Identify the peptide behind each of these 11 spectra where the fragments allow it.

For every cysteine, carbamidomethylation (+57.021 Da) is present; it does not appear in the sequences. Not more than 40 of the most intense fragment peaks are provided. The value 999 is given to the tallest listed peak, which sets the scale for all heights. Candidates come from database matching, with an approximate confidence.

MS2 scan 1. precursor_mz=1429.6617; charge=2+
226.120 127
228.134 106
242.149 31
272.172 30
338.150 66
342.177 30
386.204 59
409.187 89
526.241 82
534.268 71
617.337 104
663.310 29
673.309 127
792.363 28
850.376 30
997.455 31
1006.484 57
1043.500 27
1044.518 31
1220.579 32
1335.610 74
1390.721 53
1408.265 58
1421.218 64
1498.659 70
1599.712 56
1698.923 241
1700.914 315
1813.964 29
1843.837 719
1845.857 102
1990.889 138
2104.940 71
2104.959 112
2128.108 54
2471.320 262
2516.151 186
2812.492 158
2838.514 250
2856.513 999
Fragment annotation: 534.268 (y4), 663.310 (y5 +E), 792.363 (y6 +E), 1006.484 (y8 +TL), 1220.579 (y10 +DV), 1335.610 (y11 +D), 1498.659 (y12 +Y), 1599.712 (y13 +T), 1843.837 (y15 +PF), 1990.889 (y16 +F), 2104.959 (y17 +N), 2516.151 (y20 +PQW), 228.134 (b2 +NL), 342.177 (b3 +N), 850.376 (b7-NH3), 997.455 (b8-NH3), 526.241 (internal NPQW), 673.309 (internal PQWNF)
Possible sequences:
* NLNPQWNFPFTYDDVTLEELMDR at M+1, almost certain, 99%
Mods: none; Share of listed intensity explained: 38%; Cleavages seen: 13 of 22; Precursor neutral mass: 2857.309 Da (M+1 peak)

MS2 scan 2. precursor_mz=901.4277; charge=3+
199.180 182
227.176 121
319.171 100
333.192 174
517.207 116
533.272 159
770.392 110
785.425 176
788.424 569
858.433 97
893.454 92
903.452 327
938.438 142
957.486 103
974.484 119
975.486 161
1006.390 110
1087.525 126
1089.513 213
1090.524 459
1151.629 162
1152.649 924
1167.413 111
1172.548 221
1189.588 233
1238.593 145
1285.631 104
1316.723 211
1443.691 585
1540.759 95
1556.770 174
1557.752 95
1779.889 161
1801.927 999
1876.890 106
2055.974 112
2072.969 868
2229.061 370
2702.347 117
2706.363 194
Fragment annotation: 333.192 (y2 +WK), 533.272 (y4 +AE), 1443.691 (y14), 1556.770 (y15 +I), 2072.969 (y19), 2229.061 (y21 +GV), 1172.548 (y22(2+) +N(+0.98)), 1779.889 (y17-H2O), 517.207 (internal CDQL)
Possible sequences:
* VASTN(+0.98)GVCDQLIGTGHSDAATIAEWK, highly likely, 85%
Mods: deamidation on N5; Share of listed intensity explained: 29%; Cleavages seen: 7 of 25; Precursor neutral mass: 2701.261 Da

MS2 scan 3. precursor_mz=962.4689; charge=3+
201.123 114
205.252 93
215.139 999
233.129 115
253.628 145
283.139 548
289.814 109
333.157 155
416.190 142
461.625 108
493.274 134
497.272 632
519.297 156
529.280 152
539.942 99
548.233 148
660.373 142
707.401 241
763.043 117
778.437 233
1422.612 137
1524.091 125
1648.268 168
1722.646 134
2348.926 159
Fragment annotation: 215.139 (y2 +PV), 497.272 (y5 +PAN), 707.401 (y7 +PL), 778.437 (y8 +A), 333.157 (b3 +NAF), 660.373 (b6 +TII), 416.190 (b4-H2O), 529.280 (b5-H2O), 283.139 (internal PAN), 493.274 (internal PLPAN), 548.233 (internal PYATD)
Possible sequences:
* NAFTIIAMCDYPYATDFLAPLPANPV, about even, 60%
Precursor neutral mass: 2884.385 Da

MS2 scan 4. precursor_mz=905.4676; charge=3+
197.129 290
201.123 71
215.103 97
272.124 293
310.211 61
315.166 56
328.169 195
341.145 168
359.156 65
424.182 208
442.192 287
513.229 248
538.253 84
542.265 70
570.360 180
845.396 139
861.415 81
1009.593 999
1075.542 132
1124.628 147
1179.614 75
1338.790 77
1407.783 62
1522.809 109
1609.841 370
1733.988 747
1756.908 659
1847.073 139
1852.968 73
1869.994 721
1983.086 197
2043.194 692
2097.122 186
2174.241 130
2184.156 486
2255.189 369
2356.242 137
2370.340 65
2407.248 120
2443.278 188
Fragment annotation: 570.360 (y6), 1009.593 (y9 +PWR), 1124.628 (y10 +D), 1522.809 (y14), 1609.841 (y15 +S), 1756.908 (y16 +F), 1869.994 (y17 +I), 1983.086 (y18 +I), 2097.122 (y19 +N), 2184.156 (y20 +S), 2255.189 (y21 +A), 2356.242 (y22 +T), 2443.278 (y23 +S), 272.124 (b2 +(+43.01)-DI), 359.156 (b3 +S), 845.396 (b8), 1852.968 (y17-NH3), 341.145 (b3-H2O), 442.192 (b4-H2O), 513.229 (b5-H2O), 201.123 (internal IS), 315.166 (internal SNI)
Possible sequences:
* (+43.01)-DISTASNIIFSNGNLDPWRPGGVLK, more likely than not, 75%
Precursor neutral mass: 2713.381 Da

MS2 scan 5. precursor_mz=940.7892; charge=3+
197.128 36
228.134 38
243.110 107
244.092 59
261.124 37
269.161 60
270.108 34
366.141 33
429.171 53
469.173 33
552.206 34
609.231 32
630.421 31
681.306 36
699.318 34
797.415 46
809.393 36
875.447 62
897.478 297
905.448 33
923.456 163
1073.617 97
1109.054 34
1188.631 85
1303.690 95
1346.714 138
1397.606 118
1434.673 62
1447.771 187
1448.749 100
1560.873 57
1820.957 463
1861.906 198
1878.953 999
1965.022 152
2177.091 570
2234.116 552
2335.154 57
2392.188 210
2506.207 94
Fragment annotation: 630.421 (y5), 1073.617 (y9), 1188.631 (y10 +D), 1346.714 (y12 +SA), 1447.771 (y13 +T), 1560.873 (y14 +I), 1820.957 (y16 +PY), 1965.022 (y18 +GS), 2177.091 (y20 +PD), 2234.116 (y21 +G), 2335.154 (y22 +T), 2392.188 (y23 +G), 243.110 (b3 +GAN), 429.171 (b5 +AN(+0.98)), 1109.054 (y21-NH3(2+)), 469.173 (b6-NH3), 244.092 (internal AN(+0.98)G), 261.124 (internal PY), 270.108 (internal GPD)
Possible sequences:
* GANAN(+0.98)GTGPDGSPYITSADNSEIKELLK, about even, 55%
* GAN(+0.98)ANGTGPDGSPYITSADNSEIKELLK, less likely, 30%
Precursor neutral mass: 2819.346 Da

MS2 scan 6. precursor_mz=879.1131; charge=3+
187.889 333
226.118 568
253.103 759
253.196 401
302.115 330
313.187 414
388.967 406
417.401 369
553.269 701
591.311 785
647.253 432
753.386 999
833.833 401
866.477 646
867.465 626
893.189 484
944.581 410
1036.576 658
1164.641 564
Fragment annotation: 553.269 (y5), 753.386 (y7 +SL), 866.477 (y8 +L), 1036.576 (y10 +AV), 1164.641 (y11 +Q), 313.187 (internal AIQ)
Possible sequences:
* FETFNSPAMYVAIQAVLSLYASGR, about even, 60%
Precursor neutral mass: 2634.317 Da

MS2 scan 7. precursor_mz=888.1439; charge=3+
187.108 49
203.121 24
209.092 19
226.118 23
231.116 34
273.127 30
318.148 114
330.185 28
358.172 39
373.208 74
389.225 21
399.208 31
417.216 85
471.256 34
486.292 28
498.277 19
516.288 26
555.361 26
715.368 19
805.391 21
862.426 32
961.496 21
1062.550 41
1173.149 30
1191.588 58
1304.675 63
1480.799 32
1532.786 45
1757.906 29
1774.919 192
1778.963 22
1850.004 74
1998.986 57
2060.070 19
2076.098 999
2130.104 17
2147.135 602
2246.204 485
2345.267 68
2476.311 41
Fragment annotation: 555.361 (y5), 1480.799 (y14), 1778.963 (y17 +NAI), 1850.004 (y18 +A), 2076.098 (y20 +PE), 2147.135 (y21 +A), 2246.204 (y22 +V), 2345.267 (y23 +V), 1173.149 (y23(2+)), 2476.311 (y24 +M), 187.108 (b2 +SV), 318.148 (b3 +M), 417.216 (b4 +V), 516.288 (b5 +V), 2130.104 (y21-NH3), 399.208 (b4-H2O), 498.277 (b5-H2O), 203.121 (internal VM-CO), 231.116 (internal VM), 330.185 (internal VMV)
Possible sequences:
* SVMVVAPEANAIGRPCGVGLEIPGLR, highly likely, 90%
Mods: only the fixed ones; Share of listed intensity explained: 76%; Cleavages seen: 9 of 25; Precursor neutral mass: 2661.410 Da; Termini: one end was not made by the enzyme

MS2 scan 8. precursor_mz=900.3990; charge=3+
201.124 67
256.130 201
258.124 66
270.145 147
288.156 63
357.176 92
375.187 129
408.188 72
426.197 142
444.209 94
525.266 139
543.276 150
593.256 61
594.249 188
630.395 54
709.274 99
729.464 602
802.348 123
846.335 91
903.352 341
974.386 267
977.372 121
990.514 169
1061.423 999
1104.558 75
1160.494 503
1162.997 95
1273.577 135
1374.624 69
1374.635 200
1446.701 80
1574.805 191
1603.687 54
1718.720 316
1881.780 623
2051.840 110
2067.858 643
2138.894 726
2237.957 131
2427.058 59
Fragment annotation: 594.249 (y4), 709.274 (y5 +D), 846.335 (y6 +H), 903.352 (y7 +G), 974.386 (y8 +A), 1061.423 (y9 +S), 1160.494 (y10 +V), 1273.577 (y11 +L), 1374.624 (y12 +T), 1603.687 (y14 +ND), 802.348 (y14(2+)), 1718.720 (y15 +D), 1881.780 (y16 +Y), 2067.858 (y17 +W), 2138.894 (y18 +A), 2237.957 (y19 +V), 1162.997 (y20(2+) +S), 375.187 (b4), 256.130 (b3-H2O), 357.176 (b4-H2O), 444.209 (b5-H2O), 543.276 (b6-H2O), 201.124 (internal VT), 258.124 (internal AW), 270.145 (internal SVT-H2O), 288.156 (internal SVT)
Possible sequences:
* SSVTSVAWYDNDTLVSAGHDCCVR, more likely than not, 75%
Precursor neutral mass: 2698.175 Da

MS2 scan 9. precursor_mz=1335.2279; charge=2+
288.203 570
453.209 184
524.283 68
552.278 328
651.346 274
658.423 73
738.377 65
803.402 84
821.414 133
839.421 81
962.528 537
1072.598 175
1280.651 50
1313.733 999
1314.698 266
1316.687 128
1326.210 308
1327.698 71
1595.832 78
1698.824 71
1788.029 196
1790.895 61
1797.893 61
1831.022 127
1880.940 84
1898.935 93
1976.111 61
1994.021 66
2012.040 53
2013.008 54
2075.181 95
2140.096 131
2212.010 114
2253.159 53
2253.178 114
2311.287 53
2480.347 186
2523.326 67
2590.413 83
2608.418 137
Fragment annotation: 658.423 (y5), 1831.022 (y16), 453.209 (b4), 552.278 (b5 +V), 651.346 (b6 +V), 738.377 (b7 +S), 839.421 (b8 +T), 1280.651 (b12), 1698.824 (b16), 1797.893 (b17 +V), 1898.935 (b18 +T), 2012.040 (b19 +I), 2140.096 (b20 +Q), 2253.178 (b21 +L), 2523.326 (b23 +K(+43.01)V), 821.414 (b8-H2O), 1880.940 (b18-H2O), 1994.021 (b19-H2O), 524.283 (a5), 1326.210 (parent-H2O(2+))
Possible sequences:
* SEVHVVSTPTKDAAEFVTIQLK(+43.01)VK, highly likely, 85%
Mods: carbamylation on K22; Share of listed intensity explained: 38%; Cleavages seen: 13 of 23; Precursor neutral mass: 2668.441 Da

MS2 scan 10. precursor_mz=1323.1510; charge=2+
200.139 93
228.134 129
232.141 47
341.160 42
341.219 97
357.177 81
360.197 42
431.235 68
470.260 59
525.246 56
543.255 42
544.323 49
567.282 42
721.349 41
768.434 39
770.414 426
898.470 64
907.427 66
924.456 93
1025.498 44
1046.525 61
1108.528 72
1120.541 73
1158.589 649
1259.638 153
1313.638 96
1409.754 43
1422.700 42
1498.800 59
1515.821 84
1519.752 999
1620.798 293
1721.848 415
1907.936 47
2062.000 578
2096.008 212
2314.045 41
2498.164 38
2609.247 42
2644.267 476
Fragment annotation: 768.434 (y7), 1046.525 (y9 +YD), 1409.754 (y12 +HLI), 2096.008 (y18), 2314.045 (b20), 2498.164 (b22 +IA), 200.139 (y2-H2O), 1313.638 (parent-H2O(2+)), 2644.267 (parent)
Possible sequences:
* VFNSTPDDLDMHLIYDVSHNIAK at M+1, more likely than not, 80%
Precursor neutral mass: 2644.287 Da (M+1 peak)

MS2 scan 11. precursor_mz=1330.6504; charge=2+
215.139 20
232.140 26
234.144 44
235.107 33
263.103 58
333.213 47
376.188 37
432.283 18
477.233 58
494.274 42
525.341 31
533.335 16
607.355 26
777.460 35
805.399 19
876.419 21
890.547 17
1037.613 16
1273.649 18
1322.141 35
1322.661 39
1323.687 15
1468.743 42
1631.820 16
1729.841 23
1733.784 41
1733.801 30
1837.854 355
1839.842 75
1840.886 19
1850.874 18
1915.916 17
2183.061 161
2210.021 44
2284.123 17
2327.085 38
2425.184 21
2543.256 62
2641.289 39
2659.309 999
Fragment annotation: 234.144 (y2 +SK), 333.213 (y3 +V), 432.283 (y4 +V), 533.335 (y5 +T), 1729.841 (y14), 1915.916 (y15 +W), 2183.061 (y18 +PVA), 2284.123 (y19 +T), 263.103 (b2 +DF), 376.188 (b3 +L), 477.233 (b4 +T), 1850.874 (b15), 2327.085 (b19), 2210.021 (b18-H2O), 235.107 (a2), 2659.309 (parent)
Possible sequences:
* DFLTPVAWYEDRDLEEFTVVSK at M+1, highly likely, 90%
Mods: none; Share of listed intensity explained: 61%; Cleavages seen: 10 of 21; Precursor neutral mass: 2659.286 Da (M+1 peak)

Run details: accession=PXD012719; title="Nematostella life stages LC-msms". The sample analysed here came from Nematostella vectensis. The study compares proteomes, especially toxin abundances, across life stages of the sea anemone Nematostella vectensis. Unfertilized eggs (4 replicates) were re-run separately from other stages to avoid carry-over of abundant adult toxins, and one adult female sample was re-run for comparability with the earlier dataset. The protein sample was treated with trypsin for digestion. The instrument was Q Exactive. Fragment m/z values are singly charged equivalents where a charge could be assigned, and as recorded otherwise.